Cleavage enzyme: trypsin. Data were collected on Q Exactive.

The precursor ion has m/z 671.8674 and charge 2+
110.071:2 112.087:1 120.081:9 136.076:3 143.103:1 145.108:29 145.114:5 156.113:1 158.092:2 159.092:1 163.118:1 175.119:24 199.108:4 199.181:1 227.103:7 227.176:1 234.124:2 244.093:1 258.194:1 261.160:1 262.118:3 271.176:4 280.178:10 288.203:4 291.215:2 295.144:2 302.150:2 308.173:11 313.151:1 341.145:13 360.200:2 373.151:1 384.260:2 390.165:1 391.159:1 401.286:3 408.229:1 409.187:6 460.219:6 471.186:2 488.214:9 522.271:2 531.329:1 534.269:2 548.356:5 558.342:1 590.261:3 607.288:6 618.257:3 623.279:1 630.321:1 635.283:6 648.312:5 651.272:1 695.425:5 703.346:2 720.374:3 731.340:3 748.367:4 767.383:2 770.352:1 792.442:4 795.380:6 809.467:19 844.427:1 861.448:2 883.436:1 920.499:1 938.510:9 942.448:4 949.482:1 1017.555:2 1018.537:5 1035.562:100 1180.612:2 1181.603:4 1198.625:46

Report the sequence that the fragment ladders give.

From precursor m/z 671.8674 and charge 2+, the neutral mass comes to 1341.720 Da.

y series from the C-terminal end, starting value H2O + H+ (19.018):
y1 175.119: +156.101 = R
y2 288.203: +113.084 = L/I
y3 401.286: +113.083 = L/I
y4 548.356: +147.070 = F
y5 695.425: +147.069 = F
y6 809.467: +114.042 = N
y7 938.510: +129.043 = E
y8 1035.562: +97.052 = P
Beyond the last y ion, up to the whole peptide (MH+): 307.17 = Y with the terminal +144.10

b fragments, read from the N-terminus, starting with one proton (1.007):
b1 308.173: +307.166 = Y with the terminal +144.10
b3 534.269: +226.096 = a gap consistent with E + P
b4 648.312: +114.043 = N
b5 795.380: +147.068 = F
b6 942.448: +147.068 = F
The last b ion falls 382.27 short of MH+ minus water, which corresponds to unidentified residues

The assignment is (itraq4)-YPENFFLLR, and calculation gives its mass as 1341.720 Da. The masses do not tell L from I, so that choice is not read from the ladders.

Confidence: 99%
What each peak is: 1035.562: y8 | 145.108: tag ion | 175.119: y1 | 809.467: y6 | 341.145: internal PEN | 308.173: b1 | 280.178: a1 | 938.510: y7 | 488.214: internal PENF | 120.081: Imm-F | 227.103: internal PE | 635.283: internal PENFF | 409.187: internal NFF | 795.380: b5 | 1018.537: y8-NH3 | 695.425: y5 | 648.312: b4 | 548.356: y4 | 271.176: y2-NH3 | 748.367: internal PENFFL | 199.108: internal PE-CO | 792.442: y6-NH3 | 288.203: y2 | 942.448: b6 | 401.286: y3 | 136.076: Imm-Y | 262.118: internal NF | 158.092: y1-NH3 | 1017.555: y8-H2O | 384.260: y3-NH3 | 767.383: a5 | 295.144: internal FF | 234.124: internal NF-CO | 522.271: internal NFFL | 534.269: b3 | 920.499: y7-H2O | 373.151: internal ENF-H2O | 391.159: internal ENF | 261.160: internal FL | 531.329: y4-NH3 | 408.229: internal FFL | 199.181: internal LL-CO | 227.176: internal LL | 244.093: internal EN | 112.087: Imm-R-NH3